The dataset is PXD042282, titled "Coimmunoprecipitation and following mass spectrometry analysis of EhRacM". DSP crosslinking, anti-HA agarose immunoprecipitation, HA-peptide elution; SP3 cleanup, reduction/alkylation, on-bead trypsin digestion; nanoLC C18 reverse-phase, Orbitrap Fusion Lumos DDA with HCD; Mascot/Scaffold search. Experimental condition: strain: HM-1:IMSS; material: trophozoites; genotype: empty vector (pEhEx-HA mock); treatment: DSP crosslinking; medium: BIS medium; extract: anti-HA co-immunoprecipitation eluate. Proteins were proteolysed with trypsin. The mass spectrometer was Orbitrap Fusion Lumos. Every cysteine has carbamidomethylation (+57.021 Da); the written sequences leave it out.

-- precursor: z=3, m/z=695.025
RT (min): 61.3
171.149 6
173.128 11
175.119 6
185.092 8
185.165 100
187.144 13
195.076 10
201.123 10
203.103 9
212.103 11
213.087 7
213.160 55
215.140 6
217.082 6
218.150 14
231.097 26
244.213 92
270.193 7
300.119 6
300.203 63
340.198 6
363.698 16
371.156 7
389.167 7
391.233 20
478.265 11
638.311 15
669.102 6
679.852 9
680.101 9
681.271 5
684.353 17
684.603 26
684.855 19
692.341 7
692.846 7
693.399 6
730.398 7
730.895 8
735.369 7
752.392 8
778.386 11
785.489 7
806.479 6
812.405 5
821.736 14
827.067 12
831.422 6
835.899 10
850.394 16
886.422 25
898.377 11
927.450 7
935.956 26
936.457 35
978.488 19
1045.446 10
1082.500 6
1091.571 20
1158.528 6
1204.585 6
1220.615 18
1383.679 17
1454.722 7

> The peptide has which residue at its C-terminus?
Lysine (K).

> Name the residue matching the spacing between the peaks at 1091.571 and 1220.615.
Delta = 129.044; match: glutamate (E) (residue mass 129.043).

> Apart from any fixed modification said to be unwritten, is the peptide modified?
The answer is no.

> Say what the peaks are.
{"391.233": "y3 +PFK", "478.265": "y4 +S", "735.369": "y6 +QE", "850.394": "y7 +D", "978.488": "y8 +K", "1091.571": "y9 +L", "1220.615": "y10 +E", "1383.679": "y11 +Y", "692.341": "y11(2+)", "1454.722": "y12 +A", "778.386": "y13(2+) +T", "835.899": "y14(2+) +D", "886.422": "y15(2+) +T", "935.956": "y16(2+) +V", "213.160": "b2 +IV", "927.450": "y16-NH3(2+)", "185.165": "a2", "389.167": "internal TDTA", "692.846": "y11(2+) iso1", "936.457": "y16(2+) iso1"}

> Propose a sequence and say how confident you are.
IVVTDTAYELKDQESPFK
How sure: very strong

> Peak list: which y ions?
y3, y4, y6, y7, y8, y9, y10, y11, y12, y13, y14, y15 and y16.

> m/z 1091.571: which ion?
m/z 1091.571: y9, the last 9 residues (LKDQESPFK), charge 1+.

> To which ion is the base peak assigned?
m/z 185.165: a2, the first 2 residues (IV), charge 1+, minus CO.